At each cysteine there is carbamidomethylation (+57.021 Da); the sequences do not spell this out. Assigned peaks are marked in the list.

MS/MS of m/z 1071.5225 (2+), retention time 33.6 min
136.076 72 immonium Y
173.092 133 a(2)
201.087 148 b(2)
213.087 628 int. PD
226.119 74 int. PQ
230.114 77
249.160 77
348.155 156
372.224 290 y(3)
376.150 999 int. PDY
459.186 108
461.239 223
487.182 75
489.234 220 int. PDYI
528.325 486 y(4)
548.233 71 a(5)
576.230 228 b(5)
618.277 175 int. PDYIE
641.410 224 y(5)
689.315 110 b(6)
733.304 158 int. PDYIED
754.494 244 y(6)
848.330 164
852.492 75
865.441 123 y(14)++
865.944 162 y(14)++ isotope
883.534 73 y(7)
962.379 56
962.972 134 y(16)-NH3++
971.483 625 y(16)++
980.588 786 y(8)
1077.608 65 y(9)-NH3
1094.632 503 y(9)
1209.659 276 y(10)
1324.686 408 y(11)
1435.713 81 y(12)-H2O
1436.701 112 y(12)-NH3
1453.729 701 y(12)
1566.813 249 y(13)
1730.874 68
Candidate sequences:
* AEPDYIEDDNPELIRPQK, high, 99%
Theoretical neutral mass: 2141.0277 Da
Mass error: +1.3 ppm
Matched intensity: 89%
Cleavages seen: 13 of 17
Order not fixed by the main ion series: A1-E2, P3-D4, P16-K18

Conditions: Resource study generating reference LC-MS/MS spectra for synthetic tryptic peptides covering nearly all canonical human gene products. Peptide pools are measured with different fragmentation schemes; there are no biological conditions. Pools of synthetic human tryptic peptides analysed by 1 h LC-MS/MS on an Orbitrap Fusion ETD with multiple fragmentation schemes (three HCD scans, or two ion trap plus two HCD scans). The sample: run type: standard. Fragmented by HCD. Source: synthetic peptides.